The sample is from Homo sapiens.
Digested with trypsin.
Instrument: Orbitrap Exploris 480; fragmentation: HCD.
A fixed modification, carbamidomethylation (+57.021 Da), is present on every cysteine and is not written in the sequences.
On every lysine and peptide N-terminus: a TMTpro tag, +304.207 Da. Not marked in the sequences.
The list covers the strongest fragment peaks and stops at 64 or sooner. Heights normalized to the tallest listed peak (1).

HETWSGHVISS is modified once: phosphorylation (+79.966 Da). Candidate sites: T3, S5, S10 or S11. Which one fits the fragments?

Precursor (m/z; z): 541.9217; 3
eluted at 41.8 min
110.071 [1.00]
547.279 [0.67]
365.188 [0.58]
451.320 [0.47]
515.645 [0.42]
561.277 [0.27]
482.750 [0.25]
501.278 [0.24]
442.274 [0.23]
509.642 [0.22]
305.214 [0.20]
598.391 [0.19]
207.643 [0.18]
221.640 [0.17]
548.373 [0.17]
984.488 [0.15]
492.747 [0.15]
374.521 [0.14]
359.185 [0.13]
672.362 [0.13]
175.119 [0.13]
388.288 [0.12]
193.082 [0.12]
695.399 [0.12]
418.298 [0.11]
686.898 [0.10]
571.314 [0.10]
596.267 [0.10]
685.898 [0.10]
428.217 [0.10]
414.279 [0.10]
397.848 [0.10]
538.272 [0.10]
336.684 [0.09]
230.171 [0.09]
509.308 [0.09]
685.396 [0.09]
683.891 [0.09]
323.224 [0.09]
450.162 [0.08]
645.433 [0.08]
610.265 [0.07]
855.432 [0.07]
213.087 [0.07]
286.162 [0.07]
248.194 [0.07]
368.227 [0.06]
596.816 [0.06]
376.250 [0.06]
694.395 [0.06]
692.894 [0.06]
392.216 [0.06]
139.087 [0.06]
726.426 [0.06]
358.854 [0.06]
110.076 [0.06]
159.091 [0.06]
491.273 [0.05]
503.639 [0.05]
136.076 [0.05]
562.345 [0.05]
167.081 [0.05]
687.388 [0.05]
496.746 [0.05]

b(3)^2 at 336.684 and b(3) at 672.362 can be explained by S5 but not by T3. The assignment to S5 agrees with y(2) at 193.082 and b(7)^2 at 610.265, while the assignment to S10 does not. With the modification on S5 there is a fit to y(2) at 193.082 and b(7)^2 at 610.265; with it on S11 there is not. Site assignment: S5 (HETWS[Phospho]GHVISS).

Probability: 0.99
Labelled peaks: 110.071 Imm-H, 561.277 b(7)-98^2, 442.274 b(1), 305.214 whole tag, 221.640 b(1)^2, 984.488 b(6)-98, 492.747 b(6)-98^2, 672.362 b(3), 193.082 y(2), 571.314 b(2), 414.279 a(1), 336.684 b(3)^2, 610.265 b(7)^2, 286.162 b(2)^2, 159.091 Imm-W